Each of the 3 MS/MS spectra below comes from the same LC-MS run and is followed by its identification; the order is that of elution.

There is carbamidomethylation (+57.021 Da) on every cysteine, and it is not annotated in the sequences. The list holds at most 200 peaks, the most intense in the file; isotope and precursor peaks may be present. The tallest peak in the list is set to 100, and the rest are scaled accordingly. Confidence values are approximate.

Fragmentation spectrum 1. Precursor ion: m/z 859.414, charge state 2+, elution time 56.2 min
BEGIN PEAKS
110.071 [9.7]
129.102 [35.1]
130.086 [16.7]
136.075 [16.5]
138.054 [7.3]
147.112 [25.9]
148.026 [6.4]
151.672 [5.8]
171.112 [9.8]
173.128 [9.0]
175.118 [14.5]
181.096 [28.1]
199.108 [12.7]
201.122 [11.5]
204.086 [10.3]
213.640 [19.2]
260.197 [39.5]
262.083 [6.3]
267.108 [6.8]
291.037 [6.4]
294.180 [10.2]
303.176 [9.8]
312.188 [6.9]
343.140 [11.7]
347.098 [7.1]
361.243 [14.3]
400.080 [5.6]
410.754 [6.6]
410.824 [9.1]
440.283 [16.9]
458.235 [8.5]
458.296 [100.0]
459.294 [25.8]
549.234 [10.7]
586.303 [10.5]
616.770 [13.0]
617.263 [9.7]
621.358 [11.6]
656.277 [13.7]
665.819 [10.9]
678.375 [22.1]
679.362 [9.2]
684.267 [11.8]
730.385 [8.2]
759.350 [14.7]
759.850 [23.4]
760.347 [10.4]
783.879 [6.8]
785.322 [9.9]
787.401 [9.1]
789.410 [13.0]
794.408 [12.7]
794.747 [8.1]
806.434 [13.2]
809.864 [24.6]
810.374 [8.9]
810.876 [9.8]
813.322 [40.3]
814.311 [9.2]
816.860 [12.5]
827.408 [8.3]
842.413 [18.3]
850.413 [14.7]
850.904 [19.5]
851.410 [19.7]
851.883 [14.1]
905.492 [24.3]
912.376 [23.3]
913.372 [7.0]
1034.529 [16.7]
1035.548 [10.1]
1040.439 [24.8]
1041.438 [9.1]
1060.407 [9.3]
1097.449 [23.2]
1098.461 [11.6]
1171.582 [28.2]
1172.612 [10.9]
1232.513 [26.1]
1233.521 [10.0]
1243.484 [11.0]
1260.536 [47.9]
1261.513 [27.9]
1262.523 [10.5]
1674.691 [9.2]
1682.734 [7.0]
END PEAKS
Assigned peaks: [(147.112, "y1 +K"), (260.197, "y2 +L"), (361.243, "y3 +T"), (458.296, "y4 +P"), (621.358, "y5 +Y"), (678.375, "y6 +G"), (806.434, "y7 +Q"), (905.492, "y8 +V"), (1034.529, "y9 +E"), (1171.582, "y10 +H"), (586.303, "y10++"), (759.350, "y13++ +CGE"), (809.864, "y14++ +T"), (201.122, "b2 +VT"), (684.267, "b6"), (813.322, "b7 +E"), (912.376, "b8 +V"), (1040.439, "b9 +Q"), (1097.449, "b10 +G"), (549.234, "b10++"), (1260.536, "b11 +Y"), (129.102, "y1-H2O"), (130.086, "y1-NH3"), (440.283, "y4-H2O"), (789.410, "y7-NH3"), (343.140, "b3-H2O"), (1243.484, "b11-NH3"), (173.128, "a2"), (656.277, "a6"), (785.322, "a7"), (850.413, "parent-H2O++"), (850.904, "parent-NH3++"), (171.112, "int(PT-CO)"), (181.096, "int(PT-H2O)"), (199.108, "int(PT)"), (262.083, "int(TC)"), (267.108, "int(EH)"), (294.180, "int(PTL-H2O)"), (312.188, "int(PTL)"), (347.098, "int(CGE)"), (110.071, "immonium H"), (136.075, "immonium Y"), (759.850, "y13++ isotope"), (760.347, "y13++ 2nd isotope"), (851.410, "parent-NH3++ isotope"), (913.372, "b8 isotope"), (1041.438, "b9 isotope"), (1098.461, "b10 isotope")]
Putative IDs:
1. VTCGEHEVQGYPTLK - 0.99
Cleavages seen: 12 of 14; Residues whose order the peaks leave open: C3-E5

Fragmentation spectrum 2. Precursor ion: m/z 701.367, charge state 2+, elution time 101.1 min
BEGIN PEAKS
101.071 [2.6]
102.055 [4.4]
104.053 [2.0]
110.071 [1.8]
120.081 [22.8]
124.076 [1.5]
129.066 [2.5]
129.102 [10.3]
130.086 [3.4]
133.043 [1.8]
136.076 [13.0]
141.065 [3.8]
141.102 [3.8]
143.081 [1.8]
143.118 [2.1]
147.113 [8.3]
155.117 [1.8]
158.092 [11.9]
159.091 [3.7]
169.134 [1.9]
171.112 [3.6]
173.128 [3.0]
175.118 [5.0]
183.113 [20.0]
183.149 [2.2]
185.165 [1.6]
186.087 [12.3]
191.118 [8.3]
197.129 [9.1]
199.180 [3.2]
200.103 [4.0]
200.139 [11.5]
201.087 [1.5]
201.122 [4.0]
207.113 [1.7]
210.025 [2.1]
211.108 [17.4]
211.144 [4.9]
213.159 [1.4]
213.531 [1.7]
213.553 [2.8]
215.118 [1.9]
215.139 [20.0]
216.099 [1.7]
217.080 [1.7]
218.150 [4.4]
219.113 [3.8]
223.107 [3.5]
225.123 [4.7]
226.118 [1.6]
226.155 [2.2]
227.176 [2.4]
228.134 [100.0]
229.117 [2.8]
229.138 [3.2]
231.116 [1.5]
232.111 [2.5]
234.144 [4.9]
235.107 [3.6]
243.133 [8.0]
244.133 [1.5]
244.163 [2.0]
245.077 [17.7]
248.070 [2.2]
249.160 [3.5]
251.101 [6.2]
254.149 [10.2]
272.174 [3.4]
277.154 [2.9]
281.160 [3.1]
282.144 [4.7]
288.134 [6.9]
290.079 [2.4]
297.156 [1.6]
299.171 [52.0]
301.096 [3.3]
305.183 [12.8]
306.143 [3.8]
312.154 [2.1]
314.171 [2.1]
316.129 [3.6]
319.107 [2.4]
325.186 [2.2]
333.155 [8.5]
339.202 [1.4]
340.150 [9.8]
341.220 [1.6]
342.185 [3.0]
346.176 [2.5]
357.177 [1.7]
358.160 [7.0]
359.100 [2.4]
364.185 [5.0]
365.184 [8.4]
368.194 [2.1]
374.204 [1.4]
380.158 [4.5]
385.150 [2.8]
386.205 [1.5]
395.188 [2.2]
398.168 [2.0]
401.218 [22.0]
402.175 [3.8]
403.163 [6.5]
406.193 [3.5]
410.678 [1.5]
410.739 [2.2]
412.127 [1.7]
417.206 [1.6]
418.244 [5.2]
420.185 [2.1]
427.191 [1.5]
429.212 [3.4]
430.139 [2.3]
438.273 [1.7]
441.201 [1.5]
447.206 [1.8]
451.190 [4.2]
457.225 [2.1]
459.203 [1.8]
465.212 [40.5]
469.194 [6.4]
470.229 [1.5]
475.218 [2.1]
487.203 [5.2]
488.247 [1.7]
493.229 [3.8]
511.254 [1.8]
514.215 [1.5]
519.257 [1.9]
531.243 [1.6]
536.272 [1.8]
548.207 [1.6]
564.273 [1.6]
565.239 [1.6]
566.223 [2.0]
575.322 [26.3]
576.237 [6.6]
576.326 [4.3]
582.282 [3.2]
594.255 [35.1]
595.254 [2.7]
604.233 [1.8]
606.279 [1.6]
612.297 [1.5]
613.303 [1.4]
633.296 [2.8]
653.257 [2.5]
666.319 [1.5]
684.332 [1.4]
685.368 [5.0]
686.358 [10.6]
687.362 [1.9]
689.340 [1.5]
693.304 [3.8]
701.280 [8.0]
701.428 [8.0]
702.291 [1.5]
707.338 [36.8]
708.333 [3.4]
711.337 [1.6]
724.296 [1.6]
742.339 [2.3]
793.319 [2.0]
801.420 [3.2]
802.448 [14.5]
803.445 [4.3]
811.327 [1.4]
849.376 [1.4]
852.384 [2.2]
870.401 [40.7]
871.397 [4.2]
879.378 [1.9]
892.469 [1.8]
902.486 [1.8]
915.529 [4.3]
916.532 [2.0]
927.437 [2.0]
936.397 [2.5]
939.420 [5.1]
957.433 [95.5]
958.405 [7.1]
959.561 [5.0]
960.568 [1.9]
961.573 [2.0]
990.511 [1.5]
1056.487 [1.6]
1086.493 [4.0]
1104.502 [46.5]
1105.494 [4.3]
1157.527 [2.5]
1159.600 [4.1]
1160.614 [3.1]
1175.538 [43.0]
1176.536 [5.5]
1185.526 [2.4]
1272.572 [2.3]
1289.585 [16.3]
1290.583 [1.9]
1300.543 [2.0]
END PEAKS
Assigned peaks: [(147.113, "y1 +K"), (234.144, "y2 +S"), (365.184, "y3 +M"), (575.322, "y5 +PI"), (802.448, "y7 +VQ"), (915.529, "y8 +I"), (1159.600, "y10 +DE"), (243.133, "b2 +EL"), (358.160, "b3 +D"), (487.203, "b4 +E"), (129.102, "y1-H2O"), (130.086, "y1-NH3"), (685.368, "y6-H2O"), (686.358, "y6-NH3"), (225.123, "b2-H2O"), (340.150, "b3-H2O"), (469.194, "b4-H2O"), (582.282, "b5-H2O"), (102.055, "a1"), (215.139, "a2"), (101.071, "immonium Q"), (104.053, "immonium M"), (576.326, "y5 isotope"), (687.362, "y6-NH3 isotope"), (803.445, "y7 isotope"), (916.532, "y8 isotope")]
Putative IDs:
1. ELDEIVQPIMSK - 0.90
Cleavages seen: 8 of 11; Residues whose order the peaks leave open: E1-L2, V6-Q7, P8-I9
Apparently also in the isolation window: INAFSYLECSAK (2+), giving y2 218.150, b2 228.134, b3 299.171, y3 305.183, y4 465.212, y5 594.255, y6 707.338, y7 870.401, y8 957.433, y9 1104.502, y10 1175.538, b10 1185.526, y11 1289.585

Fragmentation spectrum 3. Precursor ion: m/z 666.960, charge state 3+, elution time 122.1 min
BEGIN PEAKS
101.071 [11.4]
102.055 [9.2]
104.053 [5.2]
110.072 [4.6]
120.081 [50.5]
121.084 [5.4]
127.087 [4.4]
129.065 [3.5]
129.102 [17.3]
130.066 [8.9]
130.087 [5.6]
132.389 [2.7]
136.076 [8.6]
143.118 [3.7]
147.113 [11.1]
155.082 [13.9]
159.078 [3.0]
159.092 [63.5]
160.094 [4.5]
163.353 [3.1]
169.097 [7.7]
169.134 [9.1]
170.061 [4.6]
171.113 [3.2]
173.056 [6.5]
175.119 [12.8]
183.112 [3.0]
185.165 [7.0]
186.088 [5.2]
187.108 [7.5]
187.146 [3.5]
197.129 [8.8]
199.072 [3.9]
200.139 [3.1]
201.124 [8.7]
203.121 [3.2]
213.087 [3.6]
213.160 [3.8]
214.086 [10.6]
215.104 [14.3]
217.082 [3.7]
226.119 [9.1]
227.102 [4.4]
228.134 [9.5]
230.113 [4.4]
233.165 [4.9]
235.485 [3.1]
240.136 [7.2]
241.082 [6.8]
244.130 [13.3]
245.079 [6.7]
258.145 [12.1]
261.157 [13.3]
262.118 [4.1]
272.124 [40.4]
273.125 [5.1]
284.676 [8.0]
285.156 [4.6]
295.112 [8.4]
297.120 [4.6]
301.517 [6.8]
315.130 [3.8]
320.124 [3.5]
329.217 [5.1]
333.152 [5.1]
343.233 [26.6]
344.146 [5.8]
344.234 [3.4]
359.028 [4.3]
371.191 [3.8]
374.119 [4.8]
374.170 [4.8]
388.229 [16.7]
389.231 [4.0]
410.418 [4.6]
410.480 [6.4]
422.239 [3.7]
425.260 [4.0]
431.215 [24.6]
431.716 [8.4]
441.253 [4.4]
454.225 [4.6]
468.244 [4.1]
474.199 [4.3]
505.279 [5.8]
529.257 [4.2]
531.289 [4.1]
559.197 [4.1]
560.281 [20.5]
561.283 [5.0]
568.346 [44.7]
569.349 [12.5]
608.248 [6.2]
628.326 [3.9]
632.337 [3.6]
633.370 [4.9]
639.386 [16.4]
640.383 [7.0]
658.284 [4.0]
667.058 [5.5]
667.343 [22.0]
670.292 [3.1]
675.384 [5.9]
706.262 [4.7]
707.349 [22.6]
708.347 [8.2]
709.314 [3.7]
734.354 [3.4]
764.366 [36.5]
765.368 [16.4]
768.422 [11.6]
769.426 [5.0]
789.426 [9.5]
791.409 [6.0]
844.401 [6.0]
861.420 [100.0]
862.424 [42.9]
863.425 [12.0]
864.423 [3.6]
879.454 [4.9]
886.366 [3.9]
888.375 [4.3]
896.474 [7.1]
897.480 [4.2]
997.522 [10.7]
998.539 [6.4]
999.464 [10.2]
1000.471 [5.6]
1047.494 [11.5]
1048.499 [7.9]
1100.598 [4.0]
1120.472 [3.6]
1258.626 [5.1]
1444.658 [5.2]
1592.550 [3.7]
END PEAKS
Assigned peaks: [(175.119, "y1 +R"), (388.229, "y3 +NV"), (560.281, "y5 +GD"), (707.349, "y6 +F"), (764.366, "y7 +G"), (861.420, "y8 +P"), (431.215, "y8++"), (1047.494, "y9 +W"), (215.104, "b2 +VD"), (344.146, "b3 +E"), (272.124, "y5-NH3++"), (374.170, "y7-NH3++"), (844.401, "y8-NH3"), (888.375, "b8-CH4SO"), (187.108, "a2"), (127.087, "int(PG-CO)"), (155.082, "int(PG)"), (173.056, "int(GD)"), (186.088, "int(GQ)"), (217.082, "int(DE-CO)"), (245.079, "int(DE)"), (262.118, "int(GFG)"), (295.112, "int(FM(+15.99))"), (297.120, "int(EGQ-H2O)"), (315.130, "int(EGQ)"), (320.124, "int(FGD)"), (374.119, "int(DEE)"), (474.199, "int(PGFGD)"), (101.071, "immonium Q"), (102.055, "immonium E"), (104.053, "immonium M"), (120.081, "immonium F"), (159.092, "immonium W"), (121.084, "immonium F isotope"), (160.094, "immonium W isotope"), (389.231, "y3 isotope"), (431.716, "y8++ isotope"), (561.283, "y5 isotope"), (708.347, "y6 isotope"), (765.368, "y7 isotope"), (862.424, "y8 isotope"), (863.425, "y8 2nd isotope"), (864.423, "y8 3rd isotope"), (1048.499, "y9 isotope")]
Putative IDs:
1. VDEEGQFM(+15.99)WPGFGDNVR - 0.99
Cleavages seen: 9 of 16; Residues whose order the peaks leave open: V1-D2, E4-M8, G13-D14, N15-V16

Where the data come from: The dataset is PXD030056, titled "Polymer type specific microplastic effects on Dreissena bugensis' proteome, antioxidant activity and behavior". Source organism: Dreissena rostriformis bugensis. Quagga mussels (Dreissena bugensis) were exposed for nine days to microplastic particles of polyamide, polyethylene terephthalate, polystyrene or polylactic acid, or to ground mussel shell as a natural particle control. Behaviour, antioxidant enzyme activity and the digestive gland proteome were compared between exposure groups. Proteins were digested with trypsin. Recorded on Q Exactive HF-X.